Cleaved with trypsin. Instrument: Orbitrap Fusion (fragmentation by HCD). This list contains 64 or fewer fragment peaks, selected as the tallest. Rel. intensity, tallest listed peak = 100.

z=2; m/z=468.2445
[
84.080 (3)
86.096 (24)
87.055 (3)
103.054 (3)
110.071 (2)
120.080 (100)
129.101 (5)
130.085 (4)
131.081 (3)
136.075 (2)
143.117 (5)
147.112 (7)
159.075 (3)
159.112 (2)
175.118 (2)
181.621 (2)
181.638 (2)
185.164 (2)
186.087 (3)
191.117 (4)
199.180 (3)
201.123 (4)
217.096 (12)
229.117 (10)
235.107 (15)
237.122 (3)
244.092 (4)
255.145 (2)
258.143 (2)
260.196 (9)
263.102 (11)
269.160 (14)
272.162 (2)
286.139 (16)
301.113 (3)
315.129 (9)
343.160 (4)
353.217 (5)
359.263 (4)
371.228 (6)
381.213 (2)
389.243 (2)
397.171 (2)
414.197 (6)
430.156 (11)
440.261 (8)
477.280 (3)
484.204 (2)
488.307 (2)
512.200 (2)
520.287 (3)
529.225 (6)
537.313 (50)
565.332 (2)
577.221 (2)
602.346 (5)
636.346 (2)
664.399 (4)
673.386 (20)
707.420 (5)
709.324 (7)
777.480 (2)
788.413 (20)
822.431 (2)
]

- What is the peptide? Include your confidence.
  FDANEVIK
Estimated probability: 99%

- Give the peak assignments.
  147.112 [y(1)], 260.196 [y(2)], 359.263 [y(3)], 488.307 [y(4)], 602.346 [y(5)], 673.386 [y(6)], 788.413 [y(7)], 263.102 [b(2)], 577.221 [b(5)], 129.101 [y(1)-H2O], 130.085 [y(1)-NH3], 235.107 [a(2)], 186.087 [internal AN], 201.123 [internal EV-CO], 229.117 [internal EV], 244.092 [internal NE], 301.113 [internal DAN], 315.129 [internal ANE], 343.160 [internal NEV], 414.197 [internal ANEV], 430.156 [internal DANE], 84.080 [imm. K-NH3], 86.096 [imm. L/I], 87.055 [imm. N], 120.080 [imm. F]

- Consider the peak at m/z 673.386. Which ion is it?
  You are looking at y(6) at m/z 673.386, which corresponds to the last 6 residues (ANEVIK), charge 1+.

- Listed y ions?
  y1, y2, y3, y4, y5, y6 and y7.

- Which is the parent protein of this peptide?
  Fatty acid amide hydrolase (FAAH, Q7XJJ7), residues 172 to 179 (other genes whose proteins hold it: 1).